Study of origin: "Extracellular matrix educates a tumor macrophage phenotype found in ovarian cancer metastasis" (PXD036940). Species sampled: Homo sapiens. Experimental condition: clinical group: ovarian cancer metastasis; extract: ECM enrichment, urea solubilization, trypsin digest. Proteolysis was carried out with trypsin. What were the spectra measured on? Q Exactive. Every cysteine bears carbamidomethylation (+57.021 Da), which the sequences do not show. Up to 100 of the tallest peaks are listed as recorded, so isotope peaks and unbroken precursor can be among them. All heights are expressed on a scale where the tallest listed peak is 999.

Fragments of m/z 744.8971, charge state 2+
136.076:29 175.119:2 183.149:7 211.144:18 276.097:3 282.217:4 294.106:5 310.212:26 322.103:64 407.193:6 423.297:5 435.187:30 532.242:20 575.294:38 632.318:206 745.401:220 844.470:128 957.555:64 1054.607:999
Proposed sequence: (carb)-DYLPLVLGPTAMR
Estimated confidence: fairly confident, 85%
PTMs: carbamylation on the N-terminus | Elemental formula: C67H109N17O19S | Theoretical neutral mass: 1487.7806 Da | Precursor error: -0.7 ppm | Source protein: Myeloperoxidase (MPO, P05164) | Location: 461-473 | Species: Homo sapiens | Residues whose order the peaks leave open: D1-Y2, V6-L7, P9-M12
Peak identities:
* 136.08 = imm(Y)
* 175.12 = y1
* 183.15 = int LP-CO
* 211.14 = int LP
* 294.11 = a2
* 310.21 = int PLV
* 322.10 = b2
* 407.19 = a3
* 423.30 = int LPLV
* 435.19 = b3
* 532.24 = b4
* 575.29 = y5
* 632.32 = y6
* 844.47 = y8
* 957.56 = y9
* 1054.61 = y10